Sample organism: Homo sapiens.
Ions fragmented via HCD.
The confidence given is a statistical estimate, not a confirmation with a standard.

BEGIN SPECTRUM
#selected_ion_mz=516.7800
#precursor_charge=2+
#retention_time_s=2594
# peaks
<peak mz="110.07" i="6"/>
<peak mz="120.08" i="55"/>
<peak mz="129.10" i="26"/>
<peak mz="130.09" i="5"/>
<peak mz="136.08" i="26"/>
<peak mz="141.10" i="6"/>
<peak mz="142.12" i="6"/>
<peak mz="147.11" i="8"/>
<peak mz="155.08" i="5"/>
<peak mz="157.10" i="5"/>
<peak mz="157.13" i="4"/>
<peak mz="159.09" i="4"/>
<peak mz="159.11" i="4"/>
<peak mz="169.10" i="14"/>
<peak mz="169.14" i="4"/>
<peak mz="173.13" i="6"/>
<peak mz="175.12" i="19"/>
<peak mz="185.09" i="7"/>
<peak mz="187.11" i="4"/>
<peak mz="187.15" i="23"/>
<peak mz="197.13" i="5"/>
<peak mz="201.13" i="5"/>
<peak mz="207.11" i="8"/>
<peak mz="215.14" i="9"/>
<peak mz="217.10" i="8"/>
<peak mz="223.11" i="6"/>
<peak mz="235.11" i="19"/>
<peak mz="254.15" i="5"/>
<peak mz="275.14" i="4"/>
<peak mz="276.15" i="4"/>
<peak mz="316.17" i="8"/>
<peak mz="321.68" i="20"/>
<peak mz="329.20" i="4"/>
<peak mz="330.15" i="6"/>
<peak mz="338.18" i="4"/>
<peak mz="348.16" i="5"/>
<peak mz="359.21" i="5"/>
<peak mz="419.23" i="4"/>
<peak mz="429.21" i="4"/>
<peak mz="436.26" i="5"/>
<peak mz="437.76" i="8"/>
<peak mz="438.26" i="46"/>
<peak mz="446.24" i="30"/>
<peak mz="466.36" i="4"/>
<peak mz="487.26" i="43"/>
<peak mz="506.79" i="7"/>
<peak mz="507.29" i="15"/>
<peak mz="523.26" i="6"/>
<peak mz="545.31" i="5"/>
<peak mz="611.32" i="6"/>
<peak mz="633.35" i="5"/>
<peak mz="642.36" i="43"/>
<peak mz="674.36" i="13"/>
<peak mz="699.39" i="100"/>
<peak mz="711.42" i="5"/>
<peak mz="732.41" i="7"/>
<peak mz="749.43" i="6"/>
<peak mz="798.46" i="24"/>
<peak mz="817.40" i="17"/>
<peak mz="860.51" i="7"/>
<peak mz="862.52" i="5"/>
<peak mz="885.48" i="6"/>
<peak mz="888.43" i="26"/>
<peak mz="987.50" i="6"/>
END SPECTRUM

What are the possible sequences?
1. FSVGPVSPSR (99%)

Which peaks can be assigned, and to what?
y1	175.12
y3	359.21
y4	446.24
y5	545.31
y6	642.36
y6++	321.68
y7	699.39
y8	798.46
y9	885.48
b2	235.11
b7	674.36
y4-NH3	429.21
b2-H2O	217.10
b3-H2O	316.17
a2	207.11
internal VG-CO	129.10
internal GP	155.08
internal VG	157.10
internal SV-CO	159.11
internal SV-H2O	169.10
internal PV-CO	169.14
internal SP	185.09
internal SV	187.11
internal PV	197.13
internal VGP	254.15
F immonium	120.08

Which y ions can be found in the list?
y1, y3, y4, y5, y6, y7, y8 and y9.

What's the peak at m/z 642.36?
The peak at m/z 642.36 is the ion y6, which here means the last 6 residues (PVSPSR), charge 1+.

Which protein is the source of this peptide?
Leukocyte immunoglobulin-like receptor subfamily A member 1 (LILRA1, O75019), residues 182 to 191 (shared; other genes: 3).